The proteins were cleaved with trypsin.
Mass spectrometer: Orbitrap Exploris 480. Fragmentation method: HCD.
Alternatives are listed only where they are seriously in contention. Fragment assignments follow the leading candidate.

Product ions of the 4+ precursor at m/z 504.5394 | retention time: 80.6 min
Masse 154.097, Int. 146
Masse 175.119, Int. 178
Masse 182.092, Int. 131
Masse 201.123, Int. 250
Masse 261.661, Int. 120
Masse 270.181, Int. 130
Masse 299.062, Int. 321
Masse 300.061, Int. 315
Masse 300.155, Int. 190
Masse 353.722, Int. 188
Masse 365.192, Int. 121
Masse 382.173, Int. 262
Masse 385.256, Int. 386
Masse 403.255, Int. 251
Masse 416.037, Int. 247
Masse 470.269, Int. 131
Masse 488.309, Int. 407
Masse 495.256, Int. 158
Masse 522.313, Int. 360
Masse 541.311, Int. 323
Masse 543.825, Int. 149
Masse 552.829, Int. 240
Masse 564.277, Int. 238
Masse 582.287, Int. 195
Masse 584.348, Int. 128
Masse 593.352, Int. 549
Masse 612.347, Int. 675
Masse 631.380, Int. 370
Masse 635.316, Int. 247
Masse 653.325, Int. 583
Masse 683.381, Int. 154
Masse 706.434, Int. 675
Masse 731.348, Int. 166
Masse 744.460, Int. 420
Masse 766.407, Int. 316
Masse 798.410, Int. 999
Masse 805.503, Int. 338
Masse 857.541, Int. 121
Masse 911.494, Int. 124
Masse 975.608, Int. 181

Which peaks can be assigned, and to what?
175.12: y_1 +R, 385.26: y_3 +PL, 522.31: y_4 +H, 261.66: y_4²⁺, 593.35: y_5 +A, 706.43: y_6 +L, 353.72: y_6²⁺, 805.50: y_7 +V, 403.26: y_7²⁺, 975.61: y_9 +GL, 488.31: y_9²⁺, 552.83: y_10²⁺ +E, 470.27: b_4, 541.31: b_5 +A, 612.35: b_6 +A, 683.38: b_7 +A, 798.41: b_8 +D, 911.49: b_9 +L, 543.83: y_10-H2O²⁺, 584.35: a_6, 270.18: internal GLV, 300.16: internal ADL

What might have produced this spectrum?
VRDVAAADLEGLVLAHPLR
Conf.: 0.99
Alternatives: none in contention